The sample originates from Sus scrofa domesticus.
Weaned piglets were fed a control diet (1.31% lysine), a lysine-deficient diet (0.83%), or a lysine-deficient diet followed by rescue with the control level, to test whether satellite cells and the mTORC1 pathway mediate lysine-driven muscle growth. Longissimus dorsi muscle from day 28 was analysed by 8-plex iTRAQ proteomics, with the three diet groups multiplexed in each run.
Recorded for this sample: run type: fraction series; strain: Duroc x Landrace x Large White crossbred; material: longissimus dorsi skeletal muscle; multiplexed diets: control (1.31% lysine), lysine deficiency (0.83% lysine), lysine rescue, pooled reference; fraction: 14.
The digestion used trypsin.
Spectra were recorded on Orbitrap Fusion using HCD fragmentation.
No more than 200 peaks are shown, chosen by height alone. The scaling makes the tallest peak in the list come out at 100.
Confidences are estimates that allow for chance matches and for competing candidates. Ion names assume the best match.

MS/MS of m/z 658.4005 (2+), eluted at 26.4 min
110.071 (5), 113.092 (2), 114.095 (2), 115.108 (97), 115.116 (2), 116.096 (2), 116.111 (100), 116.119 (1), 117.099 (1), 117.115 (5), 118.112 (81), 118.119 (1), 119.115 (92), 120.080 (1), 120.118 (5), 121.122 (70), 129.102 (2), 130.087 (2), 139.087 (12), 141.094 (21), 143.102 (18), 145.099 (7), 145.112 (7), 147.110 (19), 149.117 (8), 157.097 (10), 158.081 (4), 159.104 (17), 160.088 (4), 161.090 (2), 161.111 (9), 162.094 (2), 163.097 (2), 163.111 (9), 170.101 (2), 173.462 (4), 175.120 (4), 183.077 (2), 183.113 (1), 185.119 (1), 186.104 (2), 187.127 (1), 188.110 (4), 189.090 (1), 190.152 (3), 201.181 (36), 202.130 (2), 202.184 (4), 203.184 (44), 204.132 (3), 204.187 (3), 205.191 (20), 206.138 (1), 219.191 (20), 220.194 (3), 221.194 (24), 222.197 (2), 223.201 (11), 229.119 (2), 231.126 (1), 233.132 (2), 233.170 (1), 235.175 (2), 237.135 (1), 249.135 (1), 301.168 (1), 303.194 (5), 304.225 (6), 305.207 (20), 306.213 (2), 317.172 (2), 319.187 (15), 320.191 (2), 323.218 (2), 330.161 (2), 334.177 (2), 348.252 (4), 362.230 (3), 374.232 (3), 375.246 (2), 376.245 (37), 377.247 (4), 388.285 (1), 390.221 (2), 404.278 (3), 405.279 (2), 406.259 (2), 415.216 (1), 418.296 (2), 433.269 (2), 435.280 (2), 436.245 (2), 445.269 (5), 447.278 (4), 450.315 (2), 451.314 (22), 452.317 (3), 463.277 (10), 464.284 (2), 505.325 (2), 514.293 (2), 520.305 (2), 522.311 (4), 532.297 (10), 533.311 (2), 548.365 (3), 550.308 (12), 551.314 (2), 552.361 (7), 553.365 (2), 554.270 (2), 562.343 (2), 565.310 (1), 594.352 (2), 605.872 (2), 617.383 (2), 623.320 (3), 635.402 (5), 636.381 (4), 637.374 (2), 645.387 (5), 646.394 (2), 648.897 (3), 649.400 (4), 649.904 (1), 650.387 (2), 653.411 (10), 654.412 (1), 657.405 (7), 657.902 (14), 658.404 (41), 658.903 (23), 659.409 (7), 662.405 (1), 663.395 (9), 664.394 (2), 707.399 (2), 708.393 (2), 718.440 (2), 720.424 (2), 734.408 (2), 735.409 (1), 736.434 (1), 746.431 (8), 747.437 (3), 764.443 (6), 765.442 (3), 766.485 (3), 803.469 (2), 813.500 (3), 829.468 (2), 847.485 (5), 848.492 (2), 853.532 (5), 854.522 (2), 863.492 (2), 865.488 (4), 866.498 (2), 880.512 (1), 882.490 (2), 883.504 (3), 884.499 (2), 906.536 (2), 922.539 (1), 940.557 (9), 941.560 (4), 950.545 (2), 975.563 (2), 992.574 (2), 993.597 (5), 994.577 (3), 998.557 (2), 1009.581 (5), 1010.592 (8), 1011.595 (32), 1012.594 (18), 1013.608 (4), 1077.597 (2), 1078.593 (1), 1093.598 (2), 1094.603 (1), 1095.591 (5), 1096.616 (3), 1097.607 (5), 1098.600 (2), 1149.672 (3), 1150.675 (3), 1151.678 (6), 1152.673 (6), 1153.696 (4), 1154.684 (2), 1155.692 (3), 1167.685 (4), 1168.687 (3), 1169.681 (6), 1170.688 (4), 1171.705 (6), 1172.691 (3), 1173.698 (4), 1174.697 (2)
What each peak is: tag reporter 115.108 | tag reporter 115.116 | tag reporter 116.111 | tag reporter 116.119 | tag reporter 117.115 | tag reporter 118.112 | tag reporter 118.119 | tag reporter 119.115 | tag reporter 120.118 | tag reporter 121.122 | a1 348.252 | b1 376.245 | b1 isotope 377.247 | a2 435.280 | b2-18 445.269 | y1 451.314 | y1 isotope 452.317 | b2 463.277 | b2 isotope 464.284 | a3 522.311 | b3-18 532.297 | b3 550.308 | b3 isotope 551.314 | y2 552.361 | y2 isotope 553.365 | y3-18 635.402 | y3-17 636.381 | b4-18 645.387 | b4-18 isotope 646.394 | prec-18^2 649.400 | prec-18^2 isotope 649.904 | y3 653.411 | y3 isotope 654.412 | prec^2 658.404 | prec^2 isotope 658.903 | prec^2 2nd isotope 659.409 | b4 663.395 | b4 isotope 664.394 | b5-18 746.431 | b5-18 isotope 747.437 | b5 764.443 | b5 isotope 765.442 | y4 766.485 | b6-18 847.485 | b6-18 isotope 848.492 | y5 853.532 | b6 865.488 | b6 isotope 866.498 | y6-18 922.539 | y6 940.557 | y6 isotope 941.560
Top hit: [+304.2054]-ASSLTTK[+304.2054]
Reliability: high
Alternatives: none in contention
Mods: an iTRAQ 8-plex tag on the N-terminus and an iTRAQ 8-plex tag on K7 | Calculated monoisotopic mass: 1314.7968 Da | Intensity explained: 51% | Cleavages seen: 6 of 6 | Source protein: Calcium-independent phospholipase A2-gamma (PNPLA8, A0A0B8RZ95) | Protein's organism: Sus scrofa | Residues whose order the peaks leave open: none